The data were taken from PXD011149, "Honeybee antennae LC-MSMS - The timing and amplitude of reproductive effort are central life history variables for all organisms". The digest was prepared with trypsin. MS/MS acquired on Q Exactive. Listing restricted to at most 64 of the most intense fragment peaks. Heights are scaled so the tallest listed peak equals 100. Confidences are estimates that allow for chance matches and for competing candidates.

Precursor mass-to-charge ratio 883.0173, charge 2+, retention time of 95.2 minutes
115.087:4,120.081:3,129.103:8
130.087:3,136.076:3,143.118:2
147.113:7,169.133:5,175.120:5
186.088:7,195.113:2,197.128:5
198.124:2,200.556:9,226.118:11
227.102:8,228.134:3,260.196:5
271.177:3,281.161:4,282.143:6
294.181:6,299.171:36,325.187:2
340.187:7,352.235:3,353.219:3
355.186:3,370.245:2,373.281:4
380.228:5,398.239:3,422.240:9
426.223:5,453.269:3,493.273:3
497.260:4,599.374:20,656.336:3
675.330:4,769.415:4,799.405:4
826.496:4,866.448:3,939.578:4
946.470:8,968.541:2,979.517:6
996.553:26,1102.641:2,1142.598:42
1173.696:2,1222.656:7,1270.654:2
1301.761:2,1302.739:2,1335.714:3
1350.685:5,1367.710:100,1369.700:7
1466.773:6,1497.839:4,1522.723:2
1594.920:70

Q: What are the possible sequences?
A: GLPPVQAYLNIPEIIK [secure]

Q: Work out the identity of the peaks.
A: 1594.920 is y14; 599.374 is y5; 422.240 is int(PPVQ); 129.103 is y1-H2O; 340.187 is int(IPE); 147.113 is y1; 294.181 is int(PPV); 260.196 is y2; 826.496 is y7; 1497.839 is y13; 939.578 is y8; 373.281 is y3; 130.087 is y1-NH3; 136.076 is imm Y; 656.336 is int(PPVQAY); 493.273 is int(PPVQA); 453.269 is int(IPEI); 325.187 is int(PVQ); 143.118 is a2; 1173.696 is y10; 1102.641 is y9; 1301.761 is y11
Likely interfering peptide: QGLVPQPVFSFYLNR/2 at m/z 882.98, with 175.120 is y1; 186.088 is b2; 299.171 is b3; 398.239 is b4; 799.405 is y6; 946.470 is y7; 1142.598 is y9; 1270.654 is y10; 1367.710 is y11; 1466.773 is y12